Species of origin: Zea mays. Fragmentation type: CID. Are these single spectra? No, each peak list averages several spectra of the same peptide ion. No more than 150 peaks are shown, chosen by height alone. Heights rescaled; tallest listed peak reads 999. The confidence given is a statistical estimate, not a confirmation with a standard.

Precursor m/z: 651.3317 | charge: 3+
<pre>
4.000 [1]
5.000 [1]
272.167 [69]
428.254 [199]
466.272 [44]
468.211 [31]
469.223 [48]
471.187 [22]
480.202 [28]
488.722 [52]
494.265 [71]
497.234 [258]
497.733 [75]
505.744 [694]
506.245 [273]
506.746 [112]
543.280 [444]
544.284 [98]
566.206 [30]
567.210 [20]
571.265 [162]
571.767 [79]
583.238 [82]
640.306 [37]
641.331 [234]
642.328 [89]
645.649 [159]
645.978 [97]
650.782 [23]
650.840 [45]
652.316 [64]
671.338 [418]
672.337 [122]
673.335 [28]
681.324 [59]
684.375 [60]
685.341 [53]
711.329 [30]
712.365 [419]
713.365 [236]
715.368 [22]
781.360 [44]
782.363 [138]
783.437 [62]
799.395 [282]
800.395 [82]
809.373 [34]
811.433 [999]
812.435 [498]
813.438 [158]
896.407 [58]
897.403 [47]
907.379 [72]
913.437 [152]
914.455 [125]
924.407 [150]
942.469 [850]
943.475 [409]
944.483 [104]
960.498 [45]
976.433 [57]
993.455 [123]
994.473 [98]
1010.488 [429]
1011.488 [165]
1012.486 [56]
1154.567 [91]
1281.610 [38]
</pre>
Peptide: SAVVHFAVMPNQQDGVPR
Probability correct: 0.99
Could also be: -
Theoretical neutral mass: 1950.9734 Da
Assigned peaks: 272.17: y2; 428.25: y4; 466.27: a5; 468.21: int. PNQQ; 471.19: int. MPNQ; 494.27: b5; 497.23: y9-NH3++; 497.73: y9-NH3++ iso1; 505.74: y9++; 506.25: y9++ iso1; 506.75: y9++ iso2; 543.28: y5; 544.28: y5 iso1; 571.27: y10++; 571.77: y10++ iso1; 583.24: int. PNQQD; 641.33: b6; 642.33: b6 iso1; 645.65: parent-NH3+++; 645.98: parent-NH3+++ iso1; 671.34: y6; 672.34: y6 iso1; 673.34: y6 iso2; 684.38: a7; 712.37: b7; 713.37: b7 iso1; 782.36: y7-NH3; 783.44: a8; 799.40: y7; 800.40: y7 iso1; 811.43: b8; 812.44: b8 iso1; 813.44: b8 iso2; 896.41: y8-NH3; 897.40: y8-NH3 iso1; 913.44: y8; 914.46: y8 iso1; 942.47: b9; 943.48: b9 iso1; 944.48: b9 iso2; 993.46: y9-NH3; 994.47: y9-NH3 iso1; 1010.49: y9; 1011.49: y9 iso1; 1012.49: y9 iso2; 1281.61: b12